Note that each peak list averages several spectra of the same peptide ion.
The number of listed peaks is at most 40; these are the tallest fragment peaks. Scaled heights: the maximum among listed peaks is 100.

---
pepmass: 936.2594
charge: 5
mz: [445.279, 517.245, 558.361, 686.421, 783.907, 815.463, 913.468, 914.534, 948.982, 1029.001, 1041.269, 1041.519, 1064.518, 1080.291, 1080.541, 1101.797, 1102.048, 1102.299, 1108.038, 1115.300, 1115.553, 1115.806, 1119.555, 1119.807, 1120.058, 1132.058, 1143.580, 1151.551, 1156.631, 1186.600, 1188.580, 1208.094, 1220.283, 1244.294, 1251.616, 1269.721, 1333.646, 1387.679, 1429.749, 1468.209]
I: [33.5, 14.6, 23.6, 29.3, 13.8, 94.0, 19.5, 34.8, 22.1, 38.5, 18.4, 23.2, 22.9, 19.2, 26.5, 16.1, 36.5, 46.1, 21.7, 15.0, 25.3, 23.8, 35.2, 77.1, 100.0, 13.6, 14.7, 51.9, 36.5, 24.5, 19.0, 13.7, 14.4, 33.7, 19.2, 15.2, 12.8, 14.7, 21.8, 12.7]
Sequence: AMASGVSAC[+57.0215]LATPFKIHGVNYSISSAC[+57.0215]ATSAHC[+57.0215]IGNAVEQIQLGK
Reliability: good, 90%
Formula: C199H322N58O64S4 | Calculated monoisotopic mass: 4676.2608 Da | Matched intensity: 53% | Protein's organism: Escherichia coli | Residues whose order the peaks leave open: A1-V6, S7-A11, P13-H17, G18-Y21, T29-A31, G35-A37, Q42-K45
Fragment matches: 445.279 [y4]; 517.245 [b6]; 558.361 [y5]; 686.421 [y6]; 783.907 [y14++]; 815.463 [y7]; 913.468 [y17++]; 914.534 [y8]; 948.982 [y18++]; 1029.001 [y19++]; 1064.518 [y20++]; 1108.038 [y21++]; 1132.058 [b22++]; 1151.551 [y22++]; 1156.631 [y11]; 1186.600 [y33+++]; 1208.094 [y23++]; 1220.283 [y34+++]; 1251.616 [y24++]; 1269.721 [y12]; 1387.679 [y39+++]; 1429.749 [y13]; 1468.209 [y28++]

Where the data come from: Sample source (organism): Escherichia coli. Fragmentation mode: HCD.